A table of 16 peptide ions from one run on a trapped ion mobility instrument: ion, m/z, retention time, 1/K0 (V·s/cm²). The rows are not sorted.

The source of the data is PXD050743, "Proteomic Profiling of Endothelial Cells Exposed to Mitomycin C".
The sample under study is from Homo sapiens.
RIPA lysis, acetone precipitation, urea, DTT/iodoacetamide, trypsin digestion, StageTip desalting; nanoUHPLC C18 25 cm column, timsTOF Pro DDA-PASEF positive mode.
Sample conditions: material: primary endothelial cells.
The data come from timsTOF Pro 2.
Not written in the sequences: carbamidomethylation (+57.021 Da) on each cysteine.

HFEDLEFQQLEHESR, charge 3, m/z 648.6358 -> 1/K0 0.925, RT 29.3 min
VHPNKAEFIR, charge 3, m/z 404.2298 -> 1/K0 0.769, RT 9.7 min
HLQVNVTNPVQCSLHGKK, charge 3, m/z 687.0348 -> 1/K0 0.884, RT 18.9 min
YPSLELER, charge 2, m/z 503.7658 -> 1/K0 0.842, RT 26.0 min
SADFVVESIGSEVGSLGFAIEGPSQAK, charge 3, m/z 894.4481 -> 1/K0 1.110, RT 61.1 min
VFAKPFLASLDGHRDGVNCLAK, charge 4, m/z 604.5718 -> 1/K0 0.897, RT 33.6 min
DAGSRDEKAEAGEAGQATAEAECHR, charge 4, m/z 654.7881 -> 1/K0 0.927, RT 9.1 min
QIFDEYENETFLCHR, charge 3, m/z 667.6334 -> 1/K0 0.882, RT 37.8 min
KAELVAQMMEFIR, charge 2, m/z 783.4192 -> 1/K0 1.051, RT 54.1 min
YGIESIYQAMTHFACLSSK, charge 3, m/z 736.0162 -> 1/K0 0.872, RT 61.0 min
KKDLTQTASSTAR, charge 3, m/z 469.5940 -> 1/K0 0.774, RT 6.3 min
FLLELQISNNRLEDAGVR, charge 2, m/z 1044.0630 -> 1/K0 1.226, RT 49.6 min
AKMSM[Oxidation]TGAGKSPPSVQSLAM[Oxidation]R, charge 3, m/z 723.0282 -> 1/K0 0.977, RT 37.5 min
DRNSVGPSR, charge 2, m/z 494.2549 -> 1/K0 0.807, RT 5.6 min
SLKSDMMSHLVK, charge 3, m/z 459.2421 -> 1/K0 0.779, RT 22.0 min
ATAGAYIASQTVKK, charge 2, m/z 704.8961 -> 1/K0 1.016, RT 12.9 min